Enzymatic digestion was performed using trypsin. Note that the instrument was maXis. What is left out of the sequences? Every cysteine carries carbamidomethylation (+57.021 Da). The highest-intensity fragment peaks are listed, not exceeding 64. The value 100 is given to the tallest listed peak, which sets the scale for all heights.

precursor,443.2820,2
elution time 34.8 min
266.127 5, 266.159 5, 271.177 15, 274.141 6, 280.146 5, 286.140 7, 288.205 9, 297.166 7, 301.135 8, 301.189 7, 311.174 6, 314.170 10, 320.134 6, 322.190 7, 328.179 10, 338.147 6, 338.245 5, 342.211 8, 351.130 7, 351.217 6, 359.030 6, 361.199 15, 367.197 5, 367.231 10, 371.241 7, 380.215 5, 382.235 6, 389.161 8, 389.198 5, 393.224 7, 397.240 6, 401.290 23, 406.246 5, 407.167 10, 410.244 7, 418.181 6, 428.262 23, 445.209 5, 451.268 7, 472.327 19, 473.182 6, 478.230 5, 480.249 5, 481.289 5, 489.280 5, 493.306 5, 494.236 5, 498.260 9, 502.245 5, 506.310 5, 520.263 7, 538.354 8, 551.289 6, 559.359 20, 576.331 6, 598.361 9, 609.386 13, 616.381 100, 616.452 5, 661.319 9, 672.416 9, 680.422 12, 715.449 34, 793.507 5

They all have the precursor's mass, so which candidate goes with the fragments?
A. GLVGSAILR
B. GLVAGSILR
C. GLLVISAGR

GLVGSAILR (A). Tally of matched b and y ions: 7 for A, 5 for B and 1 for C.

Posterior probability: 0.99
Fragment matches: y2-NH3 (271.177) | y2 (288.205) | y3 (401.290) | y4 (472.327) | y5 (559.359) | b7 (598.361) | y6 (616.381) | y7 (715.449)
Probable second peptide in the scan: EHASLLAAHLLR/3 at m/z 444.26, with b3 (338.147) | y5 (609.386) | y6 (680.422) | y7 (793.507)